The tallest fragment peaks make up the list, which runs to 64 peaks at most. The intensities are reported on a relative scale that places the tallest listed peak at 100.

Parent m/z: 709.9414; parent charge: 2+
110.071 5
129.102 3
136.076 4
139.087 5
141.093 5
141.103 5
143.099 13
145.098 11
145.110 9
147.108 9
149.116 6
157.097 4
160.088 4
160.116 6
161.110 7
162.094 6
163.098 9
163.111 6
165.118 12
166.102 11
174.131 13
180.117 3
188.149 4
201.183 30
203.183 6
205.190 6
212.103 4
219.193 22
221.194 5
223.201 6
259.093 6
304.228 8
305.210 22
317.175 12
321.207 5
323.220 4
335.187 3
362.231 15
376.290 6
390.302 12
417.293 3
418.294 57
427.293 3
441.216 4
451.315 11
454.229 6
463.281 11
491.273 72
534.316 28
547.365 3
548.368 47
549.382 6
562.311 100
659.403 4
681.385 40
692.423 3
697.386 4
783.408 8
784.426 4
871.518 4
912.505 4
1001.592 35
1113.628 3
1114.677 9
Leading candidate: [+304.2054]-LPGGLEPK[+304.2054]
Chance of being right: 0.90
Monoisotopic mass: 1417.8754 Da; Backbone bonds with an ion: 3 of 7; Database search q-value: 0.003; Neutral mass: 1417.868 Da; Residues whose order the peaks leave open: P2-E6
What each peak is: 451.315 -> y1, 548.368 -> y2, 1001.592 -> y7, 418.294 -> b1, 871.518 -> b6, 659.403 -> y3-H2O, 390.302 -> a1, 212.103 -> int PGG, 454.229 -> int PGGLE, 305.210 -> tag ion

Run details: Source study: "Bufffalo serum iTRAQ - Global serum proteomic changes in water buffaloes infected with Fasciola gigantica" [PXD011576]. The sample was obtained from Bos taurus. Conditions of this sample: material: serum; extract: abundant protein depletion (ProteoMiner), tryptic peptides. Peptides were produced with trypsin as the protease. How were the spectra acquired? On LTQ Orbitrap, using HCD.